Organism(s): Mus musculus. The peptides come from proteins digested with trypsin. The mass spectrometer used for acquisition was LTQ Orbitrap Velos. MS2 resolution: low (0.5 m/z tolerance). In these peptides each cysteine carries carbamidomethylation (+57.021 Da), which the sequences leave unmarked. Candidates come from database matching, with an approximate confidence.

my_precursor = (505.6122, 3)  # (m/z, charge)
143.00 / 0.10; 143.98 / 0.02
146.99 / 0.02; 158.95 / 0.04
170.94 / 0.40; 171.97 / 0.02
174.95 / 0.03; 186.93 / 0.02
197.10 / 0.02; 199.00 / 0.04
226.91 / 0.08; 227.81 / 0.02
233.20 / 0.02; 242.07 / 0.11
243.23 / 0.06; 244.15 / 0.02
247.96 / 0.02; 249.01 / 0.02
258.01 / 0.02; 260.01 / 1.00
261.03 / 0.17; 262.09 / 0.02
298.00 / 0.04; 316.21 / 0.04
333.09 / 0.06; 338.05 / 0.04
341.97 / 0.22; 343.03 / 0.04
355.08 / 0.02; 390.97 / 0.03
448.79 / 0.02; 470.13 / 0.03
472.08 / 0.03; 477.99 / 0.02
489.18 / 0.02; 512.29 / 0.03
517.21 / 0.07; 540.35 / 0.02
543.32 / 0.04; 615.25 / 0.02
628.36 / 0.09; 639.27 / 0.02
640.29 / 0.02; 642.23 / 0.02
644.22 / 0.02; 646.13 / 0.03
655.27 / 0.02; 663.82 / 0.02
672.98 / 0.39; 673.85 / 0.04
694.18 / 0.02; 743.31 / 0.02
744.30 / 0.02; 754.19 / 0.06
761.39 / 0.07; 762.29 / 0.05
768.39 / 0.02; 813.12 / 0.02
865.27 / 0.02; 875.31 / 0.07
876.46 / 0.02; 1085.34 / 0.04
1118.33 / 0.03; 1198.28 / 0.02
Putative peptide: GIPEDKNPFKELK
Conf.: 99%
Molecular formula: C69H111N17O21; Error: +0.5 ppm; Intensity explained: 59%; Backbone bonds with an ion: 7 of 12; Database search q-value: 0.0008; From protein: Guanine nucleotide-binding protein G(T) subunit gamma-T1 (Gngt1, Q61012); Residues: 56-68; Observed mass: 1513.815 Da; Order not fixed by the main ion series: G1-I2, P3-E4, D5-K6, P8-F9, K10-E11
Peaks accounted for:
143.00 / 0.10 "a2+"; 143.98 / 0.02 "?"
146.99 / 0.02 "y1+"; 158.95 / 0.04 "?"
170.94 / 0.40 "b2+"; 171.97 / 0.02 "?"
174.95 / 0.03 "?"; 186.93 / 0.02 "?"
197.10 / 0.02 "?"; 199.00 / 0.04 "?"
226.91 / 0.08 "?"; 227.81 / 0.02 "?"
233.20 / 0.02 "?"; 242.07 / 0.11 "y2-H2O+"
243.23 / 0.06 "?"; 244.15 / 0.02 "?"
247.96 / 0.02 "?"; 249.01 / 0.02 "?"
258.01 / 0.02 "?"; 260.01 / 1.00 "y2+"
261.03 / 0.17 "?"; 262.09 / 0.02 "?"
298.00 / 0.04 "?"; 316.21 / 0.04 "?"
333.09 / 0.06 "?"; 338.05 / 0.04 "?"
341.97 / 0.22 "?"; 343.03 / 0.04 "?"
355.08 / 0.02 "?"; 390.97 / 0.03 "?"
448.79 / 0.02 "?"; 470.13 / 0.03 "?"
472.08 / 0.03 "?"; 477.99 / 0.02 "?"
489.18 / 0.02 "?"; 512.29 / 0.03 "?"
517.21 / 0.07 "y4+"; 540.35 / 0.02 "?"
543.32 / 0.04 "?"; 615.25 / 0.02 "?"
628.36 / 0.09 "b11++"; 639.27 / 0.02 "?"
640.29 / 0.02 "b6+"; 642.23 / 0.02 "?"
644.22 / 0.02 "?"; 646.13 / 0.03 "?"
655.27 / 0.02 "?"; 663.82 / 0.02 "?"
672.98 / 0.39 "y11++"; 673.85 / 0.04 "?"
694.18 / 0.02 "?"; 743.31 / 0.02 "?"
744.30 / 0.02 "y6-NH3+"; 754.19 / 0.06 "b7+"
761.39 / 0.07 "y6+"; 762.29 / 0.05 "?"
768.39 / 0.02 "?"; 813.12 / 0.02 "?"
865.27 / 0.02 "?"; 875.31 / 0.07 "y7+"
876.46 / 0.02 "y7+ isotope"; 1085.34 / 0.04 "?"
1118.33 / 0.03 "y9+"; 1198.28 / 0.02 "?"